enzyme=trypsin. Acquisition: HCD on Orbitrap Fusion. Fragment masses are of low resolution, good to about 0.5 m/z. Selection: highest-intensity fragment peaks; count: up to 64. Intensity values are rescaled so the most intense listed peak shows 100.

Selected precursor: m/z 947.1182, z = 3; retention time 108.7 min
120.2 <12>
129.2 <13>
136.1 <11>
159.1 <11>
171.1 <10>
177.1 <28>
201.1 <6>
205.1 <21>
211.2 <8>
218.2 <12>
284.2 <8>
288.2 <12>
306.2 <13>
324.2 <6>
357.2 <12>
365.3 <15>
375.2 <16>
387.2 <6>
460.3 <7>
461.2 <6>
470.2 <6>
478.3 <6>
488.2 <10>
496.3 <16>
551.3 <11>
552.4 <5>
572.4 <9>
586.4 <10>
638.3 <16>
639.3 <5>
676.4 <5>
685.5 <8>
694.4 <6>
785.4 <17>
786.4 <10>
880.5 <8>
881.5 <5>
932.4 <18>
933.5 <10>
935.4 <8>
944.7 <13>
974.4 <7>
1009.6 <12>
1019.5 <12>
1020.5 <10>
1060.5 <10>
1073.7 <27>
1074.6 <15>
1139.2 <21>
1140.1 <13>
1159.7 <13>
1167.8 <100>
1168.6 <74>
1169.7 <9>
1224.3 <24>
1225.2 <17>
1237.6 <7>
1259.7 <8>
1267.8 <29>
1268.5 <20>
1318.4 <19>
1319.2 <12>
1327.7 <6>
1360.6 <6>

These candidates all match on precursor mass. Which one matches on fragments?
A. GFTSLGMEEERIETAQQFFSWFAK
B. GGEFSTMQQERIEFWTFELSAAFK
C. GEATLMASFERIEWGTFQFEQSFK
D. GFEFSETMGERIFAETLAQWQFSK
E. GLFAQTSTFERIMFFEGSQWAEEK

A fits best.

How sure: near certain, 99%
Fragment ions: {"y2": 218.2, "y3": 365.3, "y4": 551.3, "y5": 638.3, "y6": 785.4, "y7": 932.4, "y8": 1060.5, "y10": 1259.7, "y11": 1360.6, "y15(2+)": 944.7, "y17(2+)": 1073.7, "y18(2+)": 1139.2, "y19(2+)": 1167.8, "y20(2+)": 1224.3, "y21(2+)": 1267.8, "y22(2+)": 1318.4, "b2": 205.1, "b3": 306.2, "b7": 694.4, "b11": 1237.6, "y1-H2O": 129.2, "y2-NH3": 201.1, "b3-H2O": 288.2, "b4-H2O": 375.2, "b5-H2O": 488.2, "a2": 177.1, "a5": 478.3, "immonium F": 120.2, "immonium W": 159.1, "y4+i": 552.4, "y5+i": 639.3, "y6+i": 786.4, "y7+i": 933.5}